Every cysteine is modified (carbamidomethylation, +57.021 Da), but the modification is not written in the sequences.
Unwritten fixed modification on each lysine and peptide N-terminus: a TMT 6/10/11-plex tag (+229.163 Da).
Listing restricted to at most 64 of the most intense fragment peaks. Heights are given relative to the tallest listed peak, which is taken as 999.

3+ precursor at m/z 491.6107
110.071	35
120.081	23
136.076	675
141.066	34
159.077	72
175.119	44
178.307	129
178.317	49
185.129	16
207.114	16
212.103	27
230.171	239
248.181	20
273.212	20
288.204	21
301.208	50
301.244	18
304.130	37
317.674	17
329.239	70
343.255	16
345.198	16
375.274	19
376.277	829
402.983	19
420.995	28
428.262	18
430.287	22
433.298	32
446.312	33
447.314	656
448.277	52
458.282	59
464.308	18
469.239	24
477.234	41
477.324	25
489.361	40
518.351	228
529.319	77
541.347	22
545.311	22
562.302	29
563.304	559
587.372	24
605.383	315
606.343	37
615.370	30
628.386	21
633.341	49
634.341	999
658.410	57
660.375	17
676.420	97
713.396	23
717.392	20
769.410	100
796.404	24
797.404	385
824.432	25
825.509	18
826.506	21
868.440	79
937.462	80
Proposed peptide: AFDAYASAAK (confidence 0.99)
Modifications: only the fixed ones | Calculated mass: 1471.8077 Da | Matched intensity: 81% | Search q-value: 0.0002
Peak labels: 120.08: F immonium; 136.08: Y immonium; 141.07: int(AS-H2O); 159.08: int(AS); 230.17: cleaved tag; 273.21: a1; 301.21: b1; 376.28: y1; 430.29: y2-NH3; 447.31: y2; 448.28: b2; 518.35: y3; 563.30: b3; 587.37: y4-H2O; 605.38: y4; 606.34: a4; 634.34: b4; 658.41: y5-H2O; 676.42: y5; 769.41: a5; 797.40: b5; 868.44: b6; 937.46: b7-H2O

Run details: The analysed material came from Arabidopsis thaliana. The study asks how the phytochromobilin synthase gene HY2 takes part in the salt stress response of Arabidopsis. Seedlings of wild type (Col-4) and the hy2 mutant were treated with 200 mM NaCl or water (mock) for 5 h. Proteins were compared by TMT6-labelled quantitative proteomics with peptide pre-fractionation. The sample: strain: Col-4; material: seedlings; genotype: wild type; medium: half-strength Murashige and Skoog, 1% sucrose, agar; fraction: 5. The peptides come from proteins digested with trypsin. Spectra from Orbitrap Fusion Lumos, fragmentation method HCD.